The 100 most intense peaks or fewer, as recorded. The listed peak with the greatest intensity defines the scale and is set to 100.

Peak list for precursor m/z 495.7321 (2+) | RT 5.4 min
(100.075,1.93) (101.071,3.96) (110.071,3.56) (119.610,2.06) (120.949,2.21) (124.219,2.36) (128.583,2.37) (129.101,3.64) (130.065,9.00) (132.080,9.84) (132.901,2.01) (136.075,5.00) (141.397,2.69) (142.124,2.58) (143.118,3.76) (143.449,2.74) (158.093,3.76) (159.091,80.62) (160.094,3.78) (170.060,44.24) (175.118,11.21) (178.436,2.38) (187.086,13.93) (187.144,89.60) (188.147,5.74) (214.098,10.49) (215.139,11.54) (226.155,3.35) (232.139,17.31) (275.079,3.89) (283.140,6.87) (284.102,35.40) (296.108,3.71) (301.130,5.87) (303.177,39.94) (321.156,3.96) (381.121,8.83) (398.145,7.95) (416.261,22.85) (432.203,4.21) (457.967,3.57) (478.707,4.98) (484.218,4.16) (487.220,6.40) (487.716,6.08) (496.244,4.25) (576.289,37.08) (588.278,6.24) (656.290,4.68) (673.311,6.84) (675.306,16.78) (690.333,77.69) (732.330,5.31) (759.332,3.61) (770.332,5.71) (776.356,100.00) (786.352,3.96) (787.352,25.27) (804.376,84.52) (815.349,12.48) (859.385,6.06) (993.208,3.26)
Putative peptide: WNNC(cam)IAGR
Certainty: almost certain
Other possibilities: n/a
Calculated mass: 989.4501 Da | Precursor mass error: -0.5 ppm | Intensity explained: 51% | Backbone bonds with an ion: 7 of 7 | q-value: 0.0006 | Neutral mass: 989.450 Da
Peak annotations: 158.09 [y_1-17], 159.09 [imm. W], 160.09 [imm. W 13C], 175.12 [y_1], 232.14 [y_2], 275.08 [internal NC(cam)], 284.10 [b_2-17], 301.13 [b_2], 303.18 [y_3], 398.15 [b_3-17], 416.26 [y_4], 487.22 [prec-17^2], 576.29 [y_5], 673.31 [y_6-17], 690.33 [y_6], 787.35 [y_7-17], 804.38 [y_7]

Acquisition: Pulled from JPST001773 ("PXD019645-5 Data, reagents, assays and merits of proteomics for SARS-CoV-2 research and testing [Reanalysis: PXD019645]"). Enzyme: trypsin. Which instrument? Orbitrap Fusion Lumos.